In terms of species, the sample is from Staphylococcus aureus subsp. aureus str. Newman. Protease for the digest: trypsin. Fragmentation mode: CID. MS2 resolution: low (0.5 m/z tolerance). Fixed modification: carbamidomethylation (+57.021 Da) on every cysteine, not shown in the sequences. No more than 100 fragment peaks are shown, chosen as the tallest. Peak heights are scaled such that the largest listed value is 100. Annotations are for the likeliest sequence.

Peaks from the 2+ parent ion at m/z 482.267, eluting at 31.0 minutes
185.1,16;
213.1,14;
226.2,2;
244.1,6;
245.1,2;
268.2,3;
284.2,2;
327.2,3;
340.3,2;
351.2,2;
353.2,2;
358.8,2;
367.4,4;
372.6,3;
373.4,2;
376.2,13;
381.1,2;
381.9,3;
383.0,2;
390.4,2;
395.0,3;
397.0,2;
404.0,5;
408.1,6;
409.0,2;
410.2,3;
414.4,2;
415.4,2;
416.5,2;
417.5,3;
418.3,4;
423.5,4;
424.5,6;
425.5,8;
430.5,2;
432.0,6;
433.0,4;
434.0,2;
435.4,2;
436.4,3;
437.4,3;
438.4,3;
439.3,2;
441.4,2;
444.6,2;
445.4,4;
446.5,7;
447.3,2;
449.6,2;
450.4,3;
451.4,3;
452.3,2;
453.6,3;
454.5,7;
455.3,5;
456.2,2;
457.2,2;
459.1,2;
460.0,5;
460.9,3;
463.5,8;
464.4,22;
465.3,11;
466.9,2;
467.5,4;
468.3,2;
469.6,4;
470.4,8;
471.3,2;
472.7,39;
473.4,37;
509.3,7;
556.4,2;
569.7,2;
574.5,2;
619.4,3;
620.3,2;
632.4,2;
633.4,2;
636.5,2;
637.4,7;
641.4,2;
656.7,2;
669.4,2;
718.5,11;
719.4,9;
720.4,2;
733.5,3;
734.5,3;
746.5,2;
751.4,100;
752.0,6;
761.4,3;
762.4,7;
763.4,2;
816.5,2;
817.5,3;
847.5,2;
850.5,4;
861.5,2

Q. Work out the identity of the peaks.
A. {"185.1": "a2", "213.1": "b2", "327.2": "b3", "351.2": "y3", "376.2": "y7²⁺", "473.4": "precursor-H2O²⁺", "509.3": "y5", "556.4": "b5", "637.4": "y6", "751.4": "y7", "817.5": "b8", "850.5": "y8"}

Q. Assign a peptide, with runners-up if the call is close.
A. LVNQTGGFK, probability 99%